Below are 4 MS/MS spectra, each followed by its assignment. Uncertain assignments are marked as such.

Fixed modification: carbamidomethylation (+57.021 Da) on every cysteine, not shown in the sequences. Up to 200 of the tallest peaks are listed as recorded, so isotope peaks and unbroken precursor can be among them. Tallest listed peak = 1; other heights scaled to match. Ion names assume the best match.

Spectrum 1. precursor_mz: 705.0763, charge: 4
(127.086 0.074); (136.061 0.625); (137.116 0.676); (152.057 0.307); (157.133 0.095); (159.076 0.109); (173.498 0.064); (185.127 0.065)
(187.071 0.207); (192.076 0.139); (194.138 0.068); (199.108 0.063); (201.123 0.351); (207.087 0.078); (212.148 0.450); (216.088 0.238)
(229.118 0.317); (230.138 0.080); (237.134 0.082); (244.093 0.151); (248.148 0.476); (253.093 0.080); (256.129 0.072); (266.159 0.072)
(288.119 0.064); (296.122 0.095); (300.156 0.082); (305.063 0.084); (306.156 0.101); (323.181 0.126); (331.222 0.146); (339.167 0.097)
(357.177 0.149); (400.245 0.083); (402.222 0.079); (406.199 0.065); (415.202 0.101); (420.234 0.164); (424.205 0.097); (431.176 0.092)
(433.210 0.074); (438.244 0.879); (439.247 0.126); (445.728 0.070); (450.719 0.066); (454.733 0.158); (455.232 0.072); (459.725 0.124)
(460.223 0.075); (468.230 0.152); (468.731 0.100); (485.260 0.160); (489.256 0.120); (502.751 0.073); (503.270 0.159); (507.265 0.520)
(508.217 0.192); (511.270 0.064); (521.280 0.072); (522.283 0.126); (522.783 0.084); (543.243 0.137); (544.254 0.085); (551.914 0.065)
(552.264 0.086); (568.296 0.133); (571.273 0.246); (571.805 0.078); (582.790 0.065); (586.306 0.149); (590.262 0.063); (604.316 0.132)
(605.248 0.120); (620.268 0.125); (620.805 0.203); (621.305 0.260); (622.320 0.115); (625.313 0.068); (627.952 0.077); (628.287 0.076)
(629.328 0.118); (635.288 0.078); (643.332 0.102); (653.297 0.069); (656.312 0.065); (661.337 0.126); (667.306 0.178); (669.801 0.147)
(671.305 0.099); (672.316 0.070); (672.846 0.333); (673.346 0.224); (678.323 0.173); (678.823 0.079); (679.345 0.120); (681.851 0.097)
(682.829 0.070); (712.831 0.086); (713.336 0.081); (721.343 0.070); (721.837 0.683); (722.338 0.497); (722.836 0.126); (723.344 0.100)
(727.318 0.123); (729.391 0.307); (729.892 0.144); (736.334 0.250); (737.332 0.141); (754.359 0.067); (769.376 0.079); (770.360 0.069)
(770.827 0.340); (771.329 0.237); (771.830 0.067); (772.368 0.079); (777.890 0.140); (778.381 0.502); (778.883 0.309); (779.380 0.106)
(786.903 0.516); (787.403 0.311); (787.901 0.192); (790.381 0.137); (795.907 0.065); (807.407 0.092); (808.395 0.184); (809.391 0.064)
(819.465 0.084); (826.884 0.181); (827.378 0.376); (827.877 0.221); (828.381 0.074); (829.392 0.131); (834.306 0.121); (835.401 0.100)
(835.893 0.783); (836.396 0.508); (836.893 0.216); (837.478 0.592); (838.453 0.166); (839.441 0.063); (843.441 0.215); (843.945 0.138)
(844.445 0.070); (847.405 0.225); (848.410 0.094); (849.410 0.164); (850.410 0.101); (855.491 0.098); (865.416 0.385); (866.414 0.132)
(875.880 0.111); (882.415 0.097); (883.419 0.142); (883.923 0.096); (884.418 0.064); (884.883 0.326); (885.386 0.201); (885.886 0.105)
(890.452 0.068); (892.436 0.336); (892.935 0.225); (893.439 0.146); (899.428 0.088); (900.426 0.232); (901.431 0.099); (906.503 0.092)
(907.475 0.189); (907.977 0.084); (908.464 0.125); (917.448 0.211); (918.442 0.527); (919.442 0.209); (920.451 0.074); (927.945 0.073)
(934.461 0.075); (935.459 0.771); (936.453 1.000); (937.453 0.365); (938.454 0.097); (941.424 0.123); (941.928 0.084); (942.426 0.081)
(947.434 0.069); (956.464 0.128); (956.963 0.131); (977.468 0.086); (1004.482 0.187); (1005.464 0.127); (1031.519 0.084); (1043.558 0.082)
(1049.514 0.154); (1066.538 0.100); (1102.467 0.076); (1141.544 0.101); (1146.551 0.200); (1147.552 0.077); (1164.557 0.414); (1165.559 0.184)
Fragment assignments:
y1-H2O: 137.116
int. AL-CO: 157.133
int. TG: 159.076
int. AL: 185.127
int. GE: 187.071
y2-H2O: 194.138
int. PT: 199.108
int. LS: 201.123
y2: 212.148
int. LD: 229.118
int. VH: 237.134
int. GEG: 244.093
b2-H2O: 248.148
int. GPT: 256.129
b2: 266.159
int. TGE: 288.119
int. PTT: 300.156
int. HS[+79.9663]: 305.063
b3-NH3: 306.156
b3: 323.181
int. PPK[+8.0142]: 331.222
int. GPTT: 357.177
b4-H2O: 402.222
b4: 420.234
b9-H2O^2: 424.205
int. DLSD: 431.176
b9^2: 433.210
y4: 438.244
y4 M+1: 439.247
b10-H2O^2: 459.725
b10-H2O^2 M+1: 460.223
y8^2: 468.230
y8^2 M+1: 468.731
y9-H3PO4^2: 502.751
b5-H2O: 503.270
y5-H3PO4: 507.265
b5: 521.280
int. PTTGEG: 543.243
int. PTTGEG M+1: 544.254
y14^3: 551.914
y10-H3PO4^2: 571.273
b12^2: 582.790
y15^3: 590.262
b6-H2O: 604.316
y5: 605.248
y10^2: 620.268
y11-H3PO4^2: 620.805
y11-H3PO4^2 M+1: 621.305
b6: 622.320
y16^3: 627.952
y16^3 M+1: 628.287
b7-H2O: 661.337
y11^2: 669.801
y12-H3PO4^2: 678.323
y12-H3PO4^2 M+1: 678.823
b7: 679.345
b14^2: 682.829
y13-H3PO4^2: 721.837
y13-H3PO4^2 M+1: 722.338
y13-H3PO4^2 M+2: 722.836
y13-H3PO4^2 M+3: 723.344
y12^2: 727.318
y13^2: 770.827
y13^2 M+1: 771.329
y13^2 M+2: 771.830
y14-H3PO4^2: 778.381
y14-H3PO4^2 M+1: 778.883
y14-H3PO4^2 M+2: 779.380
b8-H2O: 790.381
b8: 808.395
b8 M+1: 809.391
y14^2: 827.378
y14^2 M+1: 827.877
y14^2 M+2: 828.381
y15-H3PO4^2: 835.893
y15-H3PO4^2 M+1: 836.396
y15-H3PO4^2 M+2: 836.893
y8-H3PO4: 837.478
b9-H2O: 847.405
b9-H2O M+1: 848.410
b17-H2O^2: 849.410
b9: 865.416
b9 M+1: 866.414
y15-H2O^2: 875.880
y15^2: 884.883
y15^2 M+1: 885.386
y15^2 M+2: 885.886
y16-H3PO4^2: 892.436
y16-H3PO4^2 M+1: 892.935
y16-H3PO4^2 M+2: 893.439
a10: 908.464
y8-H2O: 917.448
b10-H2O: 918.442
b10-H2O M+1: 919.442
b10-H2O M+2: 920.451
y17-H3PO4^2: 927.945
y8: 935.459
b10: 936.453
b10 M+1: 937.453
b10 M+2: 938.454
y16^2: 941.424
y16^2 M+1: 941.928
y16^2 M+2: 942.426
y18-H3PO4^2: 956.464
y18-H3PO4^2 M+1: 956.963
y9-H3PO4: 1004.482
y18^2: 1005.464
b11-H2O: 1031.519
b11: 1049.514
y9: 1102.467
y10-H3PO4: 1141.544
b12-H2O: 1146.551
b12-H2O M+1: 1147.552
b12: 1164.557
b12 M+1: 1165.559
Possible sequences: {"EK[+8.0142]GPTTGEGALDLSDVHS[+79.9663]PPK[+8.0142]S[+79.9663]PEGK[+8.0142]": 0.99}

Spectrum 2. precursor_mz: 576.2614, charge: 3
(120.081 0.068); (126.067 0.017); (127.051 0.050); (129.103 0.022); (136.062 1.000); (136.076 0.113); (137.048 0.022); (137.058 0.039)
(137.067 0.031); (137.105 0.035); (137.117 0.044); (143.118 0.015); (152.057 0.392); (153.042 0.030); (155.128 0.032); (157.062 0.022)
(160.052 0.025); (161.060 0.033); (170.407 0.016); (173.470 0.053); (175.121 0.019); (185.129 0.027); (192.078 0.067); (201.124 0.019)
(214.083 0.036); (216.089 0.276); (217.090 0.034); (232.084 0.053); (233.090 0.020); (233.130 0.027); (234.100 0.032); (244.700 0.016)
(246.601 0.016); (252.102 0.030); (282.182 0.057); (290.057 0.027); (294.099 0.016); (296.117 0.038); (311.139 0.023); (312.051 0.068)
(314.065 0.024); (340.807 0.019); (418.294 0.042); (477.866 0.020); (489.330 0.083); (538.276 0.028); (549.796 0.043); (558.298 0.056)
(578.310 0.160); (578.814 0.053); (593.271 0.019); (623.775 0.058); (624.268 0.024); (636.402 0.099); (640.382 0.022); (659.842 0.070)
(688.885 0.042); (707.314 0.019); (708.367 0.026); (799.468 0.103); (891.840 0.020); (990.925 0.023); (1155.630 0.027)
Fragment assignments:
imm F: 120.081
imm Y: 136.076
b2-H3PO4: 157.062
y1: 185.129
b3-H3PO4: 214.083
y2: 282.182
b4-H3PO4: 311.139
y3: 418.294
y4: 489.330
y10^2: 549.796
y11^2: 578.310
y11^2 M+1: 578.814
y5: 636.402
y12^2: 659.842
y13^2: 708.367
y6: 799.468
y11: 1155.630
Possible sequences: {"SS[+79.9663]GPYGGGGQYFAK[+8.0142]PR[+10.0083]": 0.50, "S[+79.9663]SGPYGGGGQYFAK[+8.0142]PR[+10.0083]": 0.45}

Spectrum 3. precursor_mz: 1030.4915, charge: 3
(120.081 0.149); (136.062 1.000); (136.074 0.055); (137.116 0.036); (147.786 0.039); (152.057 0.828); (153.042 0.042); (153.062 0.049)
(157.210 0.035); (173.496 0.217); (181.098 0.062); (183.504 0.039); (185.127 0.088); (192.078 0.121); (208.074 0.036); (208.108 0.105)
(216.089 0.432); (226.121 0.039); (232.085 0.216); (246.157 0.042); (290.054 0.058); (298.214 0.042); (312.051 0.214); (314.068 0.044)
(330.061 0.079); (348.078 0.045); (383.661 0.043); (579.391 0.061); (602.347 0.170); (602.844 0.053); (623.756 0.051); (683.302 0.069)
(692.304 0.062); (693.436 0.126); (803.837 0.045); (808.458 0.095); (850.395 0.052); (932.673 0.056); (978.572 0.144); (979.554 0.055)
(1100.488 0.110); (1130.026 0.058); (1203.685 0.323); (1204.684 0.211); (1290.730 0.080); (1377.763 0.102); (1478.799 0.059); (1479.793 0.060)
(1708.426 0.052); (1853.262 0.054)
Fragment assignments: none
Possible sequences: no confident match

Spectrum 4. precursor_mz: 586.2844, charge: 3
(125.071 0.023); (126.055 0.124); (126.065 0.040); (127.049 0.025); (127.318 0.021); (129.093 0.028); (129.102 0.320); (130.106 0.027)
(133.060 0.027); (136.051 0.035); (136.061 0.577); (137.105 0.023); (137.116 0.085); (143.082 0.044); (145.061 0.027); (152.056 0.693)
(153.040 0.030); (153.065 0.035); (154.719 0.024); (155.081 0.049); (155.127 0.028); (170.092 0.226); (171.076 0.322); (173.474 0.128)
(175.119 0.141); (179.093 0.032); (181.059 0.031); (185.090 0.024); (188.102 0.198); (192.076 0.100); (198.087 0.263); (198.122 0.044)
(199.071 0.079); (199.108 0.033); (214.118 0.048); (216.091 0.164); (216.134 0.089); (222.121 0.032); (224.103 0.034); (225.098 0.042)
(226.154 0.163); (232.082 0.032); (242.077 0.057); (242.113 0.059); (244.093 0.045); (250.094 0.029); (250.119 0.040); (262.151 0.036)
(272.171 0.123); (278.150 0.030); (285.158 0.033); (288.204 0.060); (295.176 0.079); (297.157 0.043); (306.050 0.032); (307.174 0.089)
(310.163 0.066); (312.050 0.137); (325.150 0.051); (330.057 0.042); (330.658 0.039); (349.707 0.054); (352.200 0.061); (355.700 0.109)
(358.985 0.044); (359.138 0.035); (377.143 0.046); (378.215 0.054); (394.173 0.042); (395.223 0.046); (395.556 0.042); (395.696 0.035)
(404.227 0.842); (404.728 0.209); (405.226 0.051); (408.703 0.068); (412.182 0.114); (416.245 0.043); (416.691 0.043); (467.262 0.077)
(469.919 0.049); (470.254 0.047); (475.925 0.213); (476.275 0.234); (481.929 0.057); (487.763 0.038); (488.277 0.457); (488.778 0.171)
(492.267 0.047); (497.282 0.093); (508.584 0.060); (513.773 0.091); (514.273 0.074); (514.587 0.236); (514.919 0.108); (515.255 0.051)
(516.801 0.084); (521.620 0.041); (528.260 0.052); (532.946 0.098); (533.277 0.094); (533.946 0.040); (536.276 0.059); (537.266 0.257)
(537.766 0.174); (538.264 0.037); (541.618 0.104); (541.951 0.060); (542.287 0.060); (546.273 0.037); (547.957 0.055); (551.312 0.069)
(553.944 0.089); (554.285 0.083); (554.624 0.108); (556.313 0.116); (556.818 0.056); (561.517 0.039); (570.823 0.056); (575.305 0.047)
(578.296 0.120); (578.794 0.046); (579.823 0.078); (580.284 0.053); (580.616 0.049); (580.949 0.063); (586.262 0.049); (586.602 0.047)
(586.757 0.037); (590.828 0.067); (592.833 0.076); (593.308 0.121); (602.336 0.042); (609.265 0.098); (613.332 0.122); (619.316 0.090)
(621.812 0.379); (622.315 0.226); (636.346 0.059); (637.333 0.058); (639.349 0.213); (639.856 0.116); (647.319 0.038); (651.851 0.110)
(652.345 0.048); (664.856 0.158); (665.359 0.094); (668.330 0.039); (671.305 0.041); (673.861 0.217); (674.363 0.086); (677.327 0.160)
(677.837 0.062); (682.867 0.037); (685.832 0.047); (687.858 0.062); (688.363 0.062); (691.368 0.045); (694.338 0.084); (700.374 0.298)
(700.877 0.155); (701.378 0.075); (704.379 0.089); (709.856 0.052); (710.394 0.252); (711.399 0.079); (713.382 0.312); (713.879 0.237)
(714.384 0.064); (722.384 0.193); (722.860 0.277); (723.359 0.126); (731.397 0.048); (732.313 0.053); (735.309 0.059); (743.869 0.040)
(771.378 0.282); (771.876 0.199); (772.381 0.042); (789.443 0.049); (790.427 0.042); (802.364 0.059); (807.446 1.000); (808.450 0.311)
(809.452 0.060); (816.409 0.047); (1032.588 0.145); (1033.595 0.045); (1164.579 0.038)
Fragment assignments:
y1: 175.119
a2: 188.102
b2-H2O: 198.087
b2-NH3: 199.071
int. SPG-H2O: 224.103
int. SPG: 242.113
y2: 262.151
a3: 285.158
y5^2: 307.174
int. HTL: 352.200
y6^2: 355.700
y7-H2O^2: 395.223
y7^2: 404.227
y7^2 M+1: 404.728
y7^2 M+2: 405.226
y14^3: 514.587
y14^3 M+1: 514.919
y14^3 M+2: 515.255
y9^2: 516.801
int. PHTLS: 536.276
y10-H3PO4^2: 551.312
precursor-H2O^3: 580.284
precursor-H2O^3 M+1: 580.616
precursor-H2O^3 M+2: 580.949
y13-H3PO4^2: 673.861
y13-H3PO4^2 M+1: 674.363
y12-NH3^2: 685.832
y12^2: 694.338
y6: 710.394
y6 M+1: 711.399
y14-H3PO4^2: 722.384
y14^2: 771.378
y14^2 M+1: 771.876
y14^2 M+2: 772.381
y7-H2O: 789.443
y7: 807.446
y7 M+1: 808.450
y7 M+2: 809.452
y9: 1032.588
y9 M+1: 1033.595
Possible sequences: {"QSPGSTS[+79.9663]PKPPHTLSR": 0.95}

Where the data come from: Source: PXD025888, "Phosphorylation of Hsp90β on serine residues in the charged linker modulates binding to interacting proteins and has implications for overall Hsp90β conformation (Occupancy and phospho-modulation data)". Species of origin: Homo sapiens. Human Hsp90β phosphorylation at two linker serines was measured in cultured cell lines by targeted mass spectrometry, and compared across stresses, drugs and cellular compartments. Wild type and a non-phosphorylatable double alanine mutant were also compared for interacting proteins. Note that the instrument was Orbitrap Fusion.